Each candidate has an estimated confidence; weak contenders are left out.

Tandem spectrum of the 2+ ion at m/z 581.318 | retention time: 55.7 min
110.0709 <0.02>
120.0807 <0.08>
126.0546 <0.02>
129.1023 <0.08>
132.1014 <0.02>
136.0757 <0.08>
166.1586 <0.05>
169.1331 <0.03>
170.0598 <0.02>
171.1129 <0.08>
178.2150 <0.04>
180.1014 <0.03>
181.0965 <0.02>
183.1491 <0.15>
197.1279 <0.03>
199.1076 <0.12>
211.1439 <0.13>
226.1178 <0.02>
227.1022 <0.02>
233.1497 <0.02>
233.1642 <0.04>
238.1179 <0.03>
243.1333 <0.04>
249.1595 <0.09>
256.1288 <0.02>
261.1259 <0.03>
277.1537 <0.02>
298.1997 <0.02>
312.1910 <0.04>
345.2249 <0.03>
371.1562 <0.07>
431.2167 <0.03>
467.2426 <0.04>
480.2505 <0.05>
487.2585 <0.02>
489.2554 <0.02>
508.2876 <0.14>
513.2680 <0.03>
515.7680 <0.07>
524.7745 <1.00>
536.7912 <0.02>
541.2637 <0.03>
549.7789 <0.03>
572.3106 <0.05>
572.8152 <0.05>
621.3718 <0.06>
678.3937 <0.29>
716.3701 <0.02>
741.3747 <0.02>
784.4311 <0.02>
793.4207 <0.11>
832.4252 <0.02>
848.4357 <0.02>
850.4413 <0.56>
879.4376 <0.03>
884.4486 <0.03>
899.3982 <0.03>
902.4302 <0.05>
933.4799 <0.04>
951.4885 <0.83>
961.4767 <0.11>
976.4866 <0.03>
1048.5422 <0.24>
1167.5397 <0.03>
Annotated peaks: y3 +RVA (345.2249); y4 +Y (508.2876); y5 +I (621.3718); y6 +G (678.3937); y7 +D (793.4207); y8 +G (850.4413); y9 +T (951.4885); y10 +P (1048.5422); y10²⁺ (524.7745); b2 +LP (211.1439); b3 +T (312.1910); b6 +GDG (541.2637); b9²⁺ +IYR (487.2585); b10²⁺ +V (536.7912); y2-H2O (171.1129); y8-H2O (832.4252); y9-H2O (933.4799); y9-H2O²⁺ (467.2426); y10-H2O²⁺ (515.7680); a2 (183.1491); a6 (513.2680); precursor-H2O²⁺ (572.3106); PT-H2O internal (181.0965); PT internal (199.1076); PTG-H2O internal (238.1179); IY-CO internal (249.1595); PTG internal (256.1288); IY internal (277.1537); PTGD internal (371.1562); Y immonium (136.0757); precursor-H2O²⁺ M+1 (572.8152)
Proposed sequence: LPTGDGIYRVA - confident
Molecular formula: C52H84N14O16 | Calculated monoisotopic mass: 1160.6190 Da | Organism: Homo sapiens | Precursor neutral mass: 1160.621 Da

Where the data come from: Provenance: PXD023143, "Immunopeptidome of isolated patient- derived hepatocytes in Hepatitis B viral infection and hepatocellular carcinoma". The biological source of the sample is Homo sapiens. Sample conditions: extract: HLA-I bound peptides (immunoprecipitation). There was no protease digestion in this experiment. Mass spectrometer Orbitrap Fusion Lumos, fragmentation HCD.